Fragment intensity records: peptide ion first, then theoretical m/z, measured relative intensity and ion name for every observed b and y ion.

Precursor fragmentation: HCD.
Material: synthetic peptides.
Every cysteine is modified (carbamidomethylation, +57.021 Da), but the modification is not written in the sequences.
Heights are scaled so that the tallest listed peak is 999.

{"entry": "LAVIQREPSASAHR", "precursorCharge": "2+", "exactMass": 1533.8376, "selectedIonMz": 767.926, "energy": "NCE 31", "ms2": [[175.119,999,"y1"],[284.197,999,"b3"],[185.128,500,"b2"],[626.331,500,"y11^2"]]}

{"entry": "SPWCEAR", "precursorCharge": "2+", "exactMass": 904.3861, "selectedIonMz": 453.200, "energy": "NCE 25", "ms2": [[409.684,999,"y6^2"],[818.361,819,"y6"],[721.309,669,"y5"],[375.199,480,"y3"],[185.092,470,"b2"],[535.229,460,"y4"],[361.158,210,"y5^2"],[175.119,170,"y1"],[371.171,110,"b3"],[246.156,100,"y2"],[531.202,20,"b4"],[660.245,20,"b5"],[731.282,10,"b6"]]}

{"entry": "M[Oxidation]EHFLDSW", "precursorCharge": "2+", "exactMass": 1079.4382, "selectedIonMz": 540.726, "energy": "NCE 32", "ms2": [[205.097,999,"y1"],[789.324,524,"b6"],[292.129,500,"y2"],[561.213,450,"b4"],[414.144,400,"b3"],[876.356,325,"b7"],[674.297,275,"b5"]]}

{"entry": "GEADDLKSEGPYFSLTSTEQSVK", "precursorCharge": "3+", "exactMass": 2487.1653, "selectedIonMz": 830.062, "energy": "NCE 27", "ms2": [[879.442,999,"y8"],[778.394,549,"y7"],[1079.558,470,"y10"],[992.526,280,"y9"],[187.071,210,"b2"],[1262.554,200,"b12"],[691.362,170,"y6"],[1002.437,140,"b10"],[1226.626,140,"y11"],[590.314,110,"y5"],[601.246,110,"b6"],[1151.558,100,"y21^2"],[147.113,90,"y1"],[550.249,90,"b11^2"],[748.831,90,"b14^2"],[836.907,90,"y15^2"],[1409.622,90,"b13"],[258.108,80,"b3"],[333.213,80,"y3"],[855.896,80,"b16^2"],[631.780,70,"b12^2"],[945.416,70,"b9"],[461.272,40,"y4"],[729.341,40,"b7"],[373.135,30,"b4"],[488.162,30,"b5"],[805.373,30,"b15^2"],[944.470,30,"y17^2"],[440.225,20,"y8^2"],[1001.012,20,"y18^2"]]}

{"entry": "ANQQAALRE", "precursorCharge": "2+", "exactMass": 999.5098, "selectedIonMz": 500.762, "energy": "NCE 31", "ms2": [[687.378,999,"y6"],[559.320,819,"y5"],[815.437,569,"y7"],[488.283,480,"y4"],[314.146,330,"b3"],[186.087,280,"b2"],[148.060,260,"y1"],[304.162,230,"y2"],[417.246,230,"y3"],[408.222,120,"y7^2"],[442.204,90,"b4"],[427.236,30,"b8^2"]]}

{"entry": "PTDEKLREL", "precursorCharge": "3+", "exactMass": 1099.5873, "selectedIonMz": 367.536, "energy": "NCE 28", "ms2": [[530.330,999,"y4"],[502.275,739,"y8^2"],[417.246,450,"y3"],[314.135,440,"b3"],[132.102,300,"y1"],[394.237,270,"y6^2"],[658.425,240,"y5"],[451.751,210,"y7^2"],[787.467,180,"y6"],[329.716,100,"y5^2"],[443.177,70,"b4"],[199.108,60,"b2"],[902.494,50,"y7"],[286.140,20,"b5^2"],[571.272,20,"b5"]]}

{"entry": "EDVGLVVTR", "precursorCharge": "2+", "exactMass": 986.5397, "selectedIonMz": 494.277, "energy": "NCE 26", "ms2": [[644.409,999,"y6"],[474.303,859,"y4"],[375.235,529,"y3"],[245.077,360,"b2"],[743.477,270,"y7"],[587.388,230,"y5"],[276.167,170,"y2"],[175.119,60,"y1"],[344.145,60,"b3"],[372.242,60,"y7^2"],[401.167,50,"b4"],[514.251,40,"b5"],[858.504,40,"y8"],[322.708,20,"y6^2"],[613.319,20,"b6"]]}

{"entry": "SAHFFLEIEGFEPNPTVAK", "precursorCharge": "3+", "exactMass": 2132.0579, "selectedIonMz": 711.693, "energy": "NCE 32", "ms2": [[726.414,999,"y7"],[832.399,569,"b7"],[515.319,400,"y5"],[363.711,220,"y7^2"],[590.272,220,"b5"],[703.356,220,"b6"],[1059.547,180,"y10"],[443.204,170,"b4"],[945.483,160,"b8"],[1131.547,160,"b10"],[296.135,140,"b3"],[855.457,140,"y8"],[218.150,130,"y2"],[629.362,80,"y6"],[1002.525,70,"y9"],[1074.526,70,"b9"],[147.113,50,"y1"],[317.218,50,"y3"],[1188.589,50,"y11"],[416.703,40,"b7^2"],[473.245,30,"b8^2"],[418.266,20,"y4"],[537.766,20,"b9^2"],[566.277,20,"b10^2"],[1278.615,20,"b11"],[1407.658,20,"b12"]]}